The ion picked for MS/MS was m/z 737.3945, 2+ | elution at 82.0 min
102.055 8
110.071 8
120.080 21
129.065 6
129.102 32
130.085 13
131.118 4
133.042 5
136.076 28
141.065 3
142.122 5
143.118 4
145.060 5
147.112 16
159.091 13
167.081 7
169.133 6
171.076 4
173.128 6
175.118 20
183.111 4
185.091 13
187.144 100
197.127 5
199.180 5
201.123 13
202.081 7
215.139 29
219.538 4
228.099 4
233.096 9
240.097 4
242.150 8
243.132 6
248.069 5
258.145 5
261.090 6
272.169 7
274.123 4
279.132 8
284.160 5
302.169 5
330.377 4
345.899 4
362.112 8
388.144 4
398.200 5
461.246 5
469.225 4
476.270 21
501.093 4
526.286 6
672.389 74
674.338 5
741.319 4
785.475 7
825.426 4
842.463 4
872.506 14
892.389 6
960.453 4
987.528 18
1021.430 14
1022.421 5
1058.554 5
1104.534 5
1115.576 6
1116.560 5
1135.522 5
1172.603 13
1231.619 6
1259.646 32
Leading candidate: TLSGGADSLPVSLEK
ID confidence: very strong
Precursor mass error: +1.5 ppm; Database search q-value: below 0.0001; Stretches of unproven order: T1-L2, P10-V11, S12-E14
Peak annotations:
mz,ion
102.055,E immonium
129.065,int(GA)
129.102,y1-H2O
130.085,y1-NH3
145.060,int(SG)
147.112,y1
173.128,int(LS-CO)
183.111,int(LS-H2O)
187.144,a2
197.127,b2-H2O
201.123,int(LS)
202.081,int(SGG)
215.139,b2
243.132,int(LE)
258.145,y2-H2O
284.160,b3-H2O
302.169,b3
398.200,b5-H2O
476.270,y4
526.286,int(PVSLE)
672.389,y6
785.475,y7
872.506,y8
987.528,y9
1058.554,y10
1115.576,y11
1172.603,y12
1259.646,y13

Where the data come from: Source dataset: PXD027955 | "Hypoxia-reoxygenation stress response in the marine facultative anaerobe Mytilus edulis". The sample was taken from Mytilus edulis. Sample details: material: digestive gland mitochondria; extract: phosphoprotein enrichment; treatment: hypoxia-reoxygenation (10 min anoxia, 15 min reoxygenation). Enzyme: trypsin. Data were collected on Q Exactive.